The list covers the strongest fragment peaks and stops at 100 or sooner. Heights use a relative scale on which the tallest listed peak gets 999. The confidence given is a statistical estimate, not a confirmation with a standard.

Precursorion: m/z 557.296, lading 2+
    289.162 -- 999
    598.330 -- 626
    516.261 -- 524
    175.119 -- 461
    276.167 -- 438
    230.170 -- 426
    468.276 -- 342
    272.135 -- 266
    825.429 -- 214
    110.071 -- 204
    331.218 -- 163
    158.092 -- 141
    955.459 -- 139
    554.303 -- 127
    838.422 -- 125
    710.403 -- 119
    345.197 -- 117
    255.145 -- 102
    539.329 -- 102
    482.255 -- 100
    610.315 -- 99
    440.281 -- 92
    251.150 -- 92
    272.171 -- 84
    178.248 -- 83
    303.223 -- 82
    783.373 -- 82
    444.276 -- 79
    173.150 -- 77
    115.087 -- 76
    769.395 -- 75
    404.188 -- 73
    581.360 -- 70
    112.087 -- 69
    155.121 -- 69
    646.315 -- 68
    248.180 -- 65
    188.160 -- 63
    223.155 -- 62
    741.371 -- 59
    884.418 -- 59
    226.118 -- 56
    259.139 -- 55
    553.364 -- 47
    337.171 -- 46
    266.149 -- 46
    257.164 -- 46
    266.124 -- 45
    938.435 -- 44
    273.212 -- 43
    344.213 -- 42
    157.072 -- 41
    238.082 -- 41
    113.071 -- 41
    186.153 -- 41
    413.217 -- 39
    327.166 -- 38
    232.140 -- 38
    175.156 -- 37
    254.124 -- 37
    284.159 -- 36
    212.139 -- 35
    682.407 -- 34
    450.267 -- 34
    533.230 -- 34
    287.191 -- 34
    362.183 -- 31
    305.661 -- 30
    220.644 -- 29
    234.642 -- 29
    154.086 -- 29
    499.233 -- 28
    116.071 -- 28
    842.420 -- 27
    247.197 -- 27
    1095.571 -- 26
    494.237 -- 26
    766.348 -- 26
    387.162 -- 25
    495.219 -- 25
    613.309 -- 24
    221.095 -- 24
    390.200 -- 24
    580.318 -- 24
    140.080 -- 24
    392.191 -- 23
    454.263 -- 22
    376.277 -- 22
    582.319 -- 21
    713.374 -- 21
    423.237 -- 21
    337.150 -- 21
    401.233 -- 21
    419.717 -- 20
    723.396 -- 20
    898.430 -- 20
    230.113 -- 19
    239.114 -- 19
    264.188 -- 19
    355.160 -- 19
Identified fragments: 112.087 [immonium R-NH3], 158.092 [y1-NH3], 175.119 [y1], 230.170 [tag ion], 255.145 [y2-NH3], 272.171 [y2], 327.166 [internal-PQT], 344.213 [b1], 401.233 [b2], 499.233 [b3-NH3], 516.261 [b3], 580.318 [y5-H2O], 598.330 [y5], 613.309 [b4], 713.374 [a5], 741.371 [b5], 842.420 [b6]
Assignment: (tmt)-NGDPQTPR
Conf.: almost certain
Mods: a TMT 6/10/11-plex tag on the N-terminus; Formula: C43[13C]4H77N14[15N]O16; Share of listed intensity explained: 30%; Bond coverage: 7 of 7; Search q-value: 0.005; Measured neutral mass: 1112.577 Da; Residues whose order the peaks leave open: none

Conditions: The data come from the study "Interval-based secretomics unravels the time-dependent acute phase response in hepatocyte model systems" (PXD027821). Source species: Homo sapiens. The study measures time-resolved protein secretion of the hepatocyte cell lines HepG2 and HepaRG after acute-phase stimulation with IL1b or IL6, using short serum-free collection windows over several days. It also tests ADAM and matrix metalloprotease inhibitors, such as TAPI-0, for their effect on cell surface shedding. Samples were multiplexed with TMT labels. Sample details: material: secretome (cell culture supernatant). Proteins were cut into peptides with trypsin. Instrument for these spectra: Q Exactive.